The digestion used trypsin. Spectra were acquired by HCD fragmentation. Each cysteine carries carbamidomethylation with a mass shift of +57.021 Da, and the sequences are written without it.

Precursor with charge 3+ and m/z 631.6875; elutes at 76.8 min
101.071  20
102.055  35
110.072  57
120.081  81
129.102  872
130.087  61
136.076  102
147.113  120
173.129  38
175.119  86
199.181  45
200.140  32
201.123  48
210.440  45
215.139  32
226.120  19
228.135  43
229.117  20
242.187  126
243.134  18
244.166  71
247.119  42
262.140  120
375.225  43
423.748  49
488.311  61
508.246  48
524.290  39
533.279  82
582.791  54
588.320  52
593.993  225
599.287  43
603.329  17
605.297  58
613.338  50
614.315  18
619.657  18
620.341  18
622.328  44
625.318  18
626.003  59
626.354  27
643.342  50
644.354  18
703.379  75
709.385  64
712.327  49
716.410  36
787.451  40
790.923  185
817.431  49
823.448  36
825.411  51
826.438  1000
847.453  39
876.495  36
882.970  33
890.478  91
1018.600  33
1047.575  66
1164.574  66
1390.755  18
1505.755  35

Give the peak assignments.
147.11 y1
262.14 y2
375.23 y3
488.31 y4
603.33 y5
716.41 y6
787.45 y7
1047.58 y9
524.29 y9^2
709.39 y12^2
790.92 y13^2
826.44 y14^2
890.48 y15^2
593.99 y15^3
242.19 b2
423.75 b7^2
703.38 b12^2
129.10 y1-18
130.09 y1-17
817.43 y14-18^2
626.00 precursor-17^3
200.14 KA internal
201.12 LD-28 internal
229.12 LD internal
136.08 immonium Y

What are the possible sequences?
LKAYVRDPYALDLIDK
Confidence: 0.99